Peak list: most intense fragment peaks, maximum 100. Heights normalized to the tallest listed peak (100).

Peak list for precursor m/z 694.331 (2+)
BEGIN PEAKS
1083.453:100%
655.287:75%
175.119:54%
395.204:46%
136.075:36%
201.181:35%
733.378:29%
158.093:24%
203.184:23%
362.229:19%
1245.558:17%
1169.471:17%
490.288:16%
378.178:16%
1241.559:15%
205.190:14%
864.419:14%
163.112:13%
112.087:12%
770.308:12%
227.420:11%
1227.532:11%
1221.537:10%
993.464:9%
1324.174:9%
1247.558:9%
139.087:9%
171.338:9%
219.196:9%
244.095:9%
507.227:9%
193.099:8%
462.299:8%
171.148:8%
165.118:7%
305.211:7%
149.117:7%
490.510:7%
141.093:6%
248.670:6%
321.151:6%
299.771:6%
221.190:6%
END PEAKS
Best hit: [iTRAQ8plex]-GQQDMEGYR (prob. 0.99)
Monoisotopic mass: 1386.6505 Da | Matched intensity: 52% | Bonds covered: 7 of 8 | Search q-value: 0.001 | Taxon: Capra hircus | Precursor neutral mass: 1386.647 Da | Order not fixed by the main ion series: G7-Y8
Assignments:
112.087  R-17 immonium
136.075  Y immonium
158.093  y1-17
175.119  y1
244.095  int(QD)
305.211  intact tag
321.151  y2-17
362.229  b1
378.178  y3-17
395.204  y3
462.299  a2
490.288  b2
507.227  y4-17
655.287  y5
733.378  b4
770.308  y6
864.419  b5
993.464  b6

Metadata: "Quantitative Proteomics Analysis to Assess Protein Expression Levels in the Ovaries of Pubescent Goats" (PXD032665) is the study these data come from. The analysed material came from Capra hircus. Peptides were produced with trypsin as the protease. Tandem mass spectra were obtained on Q Exactive HF.